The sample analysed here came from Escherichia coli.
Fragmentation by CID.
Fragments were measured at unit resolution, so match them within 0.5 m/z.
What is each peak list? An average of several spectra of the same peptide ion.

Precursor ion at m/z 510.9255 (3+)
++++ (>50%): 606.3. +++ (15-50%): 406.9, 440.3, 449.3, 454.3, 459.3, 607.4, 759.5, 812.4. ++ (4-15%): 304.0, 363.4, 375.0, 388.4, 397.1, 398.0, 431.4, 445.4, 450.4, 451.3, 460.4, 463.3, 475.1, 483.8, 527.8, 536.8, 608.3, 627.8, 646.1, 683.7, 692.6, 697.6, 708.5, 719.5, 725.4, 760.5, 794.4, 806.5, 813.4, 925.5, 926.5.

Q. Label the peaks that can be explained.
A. [(388.4, "y3+ +QLK"), (459.3, "y4+ +A"), (606.3, "y5+ +F"), (719.5, "y6+ +L"), (806.5, "y7+ +S"), (692.6, "y11++"), (725.4, "b5+"), (363.4, "b5++"), (812.4, "b6+ +S"), (406.9, "b6++"), (925.5, "b7+ +L"), (463.3, "b7++"), (536.8, "b8++ +F"), (794.4, "b6-H2O+"), (454.3, "b7-H2O++"), (527.8, "b8-H2O++"), (460.4, "y4+ 13C"), (607.4, "y5+ 13C"), (813.4, "b6+ 13C"), (926.5, "b7+ 13C")]

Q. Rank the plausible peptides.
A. M[Oxidation]ERYESLFAQLK 99%

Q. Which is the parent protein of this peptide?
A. Tryptophan synthase alpha chain (trpA, P0A877), residues 1 to 12.

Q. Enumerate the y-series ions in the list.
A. y3, y4, y5, y6, y7 and y11.